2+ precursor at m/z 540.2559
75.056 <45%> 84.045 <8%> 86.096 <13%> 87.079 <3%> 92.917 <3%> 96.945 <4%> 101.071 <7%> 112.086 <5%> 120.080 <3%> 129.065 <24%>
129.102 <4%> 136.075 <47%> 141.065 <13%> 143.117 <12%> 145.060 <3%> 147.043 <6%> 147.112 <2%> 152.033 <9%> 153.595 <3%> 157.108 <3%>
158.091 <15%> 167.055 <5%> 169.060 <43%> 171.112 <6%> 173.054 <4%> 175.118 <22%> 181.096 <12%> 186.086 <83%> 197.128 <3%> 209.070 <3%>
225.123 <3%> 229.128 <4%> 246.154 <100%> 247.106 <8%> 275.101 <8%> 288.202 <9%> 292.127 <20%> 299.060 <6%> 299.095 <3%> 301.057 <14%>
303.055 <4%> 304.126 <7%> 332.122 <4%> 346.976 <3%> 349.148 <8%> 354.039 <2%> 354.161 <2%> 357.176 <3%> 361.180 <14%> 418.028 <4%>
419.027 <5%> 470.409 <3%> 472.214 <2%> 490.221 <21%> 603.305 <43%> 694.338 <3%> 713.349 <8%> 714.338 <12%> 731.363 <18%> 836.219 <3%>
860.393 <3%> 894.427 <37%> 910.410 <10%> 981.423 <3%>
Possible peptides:
1. GQYQLEDAR | firm, 99%
Modified residues: none; Elemental formula: C45H70N14O17; Mass error: -6.6 ppm; Cleavages seen: 7 of 8; Protein match: Uncharacterized protein (NITMOv2_1981, A0A0K2GBS0); Location: 400-408; Neutral mass: 1078.497 Da; Residues the ladder does not order: G1-Q2
Peak assignments:
175.118,y1 +R
246.154,y2 +A
361.180,y3 +D
490.221,y4 +E
603.305,y5 +L
731.363,y6 +Q
894.427,y7 +Y
186.086,b2 +GQ
349.148,b3 +Y
157.108,y1-H2O
229.128,y2-NH3
472.214,y4-H2O
713.349,y6-H2O
714.338,y6-NH3
357.176,y6-H2O²⁺
169.060,b2-NH3
332.122,b3-NH3
158.091,a2
292.127,QY internal
84.045,imm. E-H2O
86.096,imm. L/I
101.071,imm. Q
112.086,imm. R-NH3
136.075,imm. Y

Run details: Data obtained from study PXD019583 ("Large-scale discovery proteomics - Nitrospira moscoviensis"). The biological source of the sample is Nitrospira moscoviensis. Recorded for this sample: run type: fraction series; strain: M-1; genome: NZ_CP011801.1; material: cells; medium: NOB mineral salts medium with nitrite; setting: membrane bioreactor, steady state; extract: soluble protein fraction, high pH reversed-phase fractionated; fraction: high pH fraction 1. Cleaved with trypsin. Instrument for these spectra: Q Exactive.